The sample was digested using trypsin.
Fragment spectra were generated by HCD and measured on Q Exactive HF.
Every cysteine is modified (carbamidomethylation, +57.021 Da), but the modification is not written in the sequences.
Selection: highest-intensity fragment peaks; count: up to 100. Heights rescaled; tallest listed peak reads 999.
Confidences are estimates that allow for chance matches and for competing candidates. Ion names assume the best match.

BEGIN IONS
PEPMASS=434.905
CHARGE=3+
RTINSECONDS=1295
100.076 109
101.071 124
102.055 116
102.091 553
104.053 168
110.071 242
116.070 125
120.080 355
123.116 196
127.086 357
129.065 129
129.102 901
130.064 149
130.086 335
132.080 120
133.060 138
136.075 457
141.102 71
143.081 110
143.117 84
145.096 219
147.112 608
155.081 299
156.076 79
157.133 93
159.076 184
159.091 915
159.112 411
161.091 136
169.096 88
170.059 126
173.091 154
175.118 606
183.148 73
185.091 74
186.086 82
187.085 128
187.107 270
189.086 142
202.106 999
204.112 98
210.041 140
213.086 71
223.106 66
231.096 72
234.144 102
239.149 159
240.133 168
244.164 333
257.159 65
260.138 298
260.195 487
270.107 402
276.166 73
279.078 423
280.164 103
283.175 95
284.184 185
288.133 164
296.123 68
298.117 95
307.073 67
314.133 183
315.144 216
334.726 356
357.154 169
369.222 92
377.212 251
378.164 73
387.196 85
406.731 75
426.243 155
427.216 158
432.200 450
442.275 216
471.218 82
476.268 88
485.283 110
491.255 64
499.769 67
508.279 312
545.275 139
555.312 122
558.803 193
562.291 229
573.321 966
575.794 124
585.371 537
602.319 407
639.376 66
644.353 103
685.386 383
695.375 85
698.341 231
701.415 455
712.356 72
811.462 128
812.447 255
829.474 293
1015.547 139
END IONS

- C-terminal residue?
  Lysine [K].

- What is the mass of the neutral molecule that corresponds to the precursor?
  Using (m/z − 1.00728) × 3, the mass is 1301.693 Da.

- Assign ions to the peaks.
  y1 +K	147.112
y2 +L	260.195
y4 +SE	476.268
y5 +P	573.321
y6 +K	701.415
y7 +Q	829.474
y8 +W	1015.547
y8^2	508.279
y9^2 +T	558.803
y10^2 +S	602.319
b2 +VS	187.107
y1-H2O	129.102
y1-NH3	130.086
y5-H2O	555.312
y7-H2O	811.462
y7-NH3	812.447
y7-NH3^2	406.731
y8-NH3^2	499.769
b2-H2O	169.096
a2	159.112
int(PSE-H2O)	296.123
int(PSE)	314.133
int(PSEL)	427.216
imm(Q)	101.071
imm(E)	102.055
imm(W)	159.091

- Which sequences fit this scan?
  {"VSTWQKPSELK": "99%"}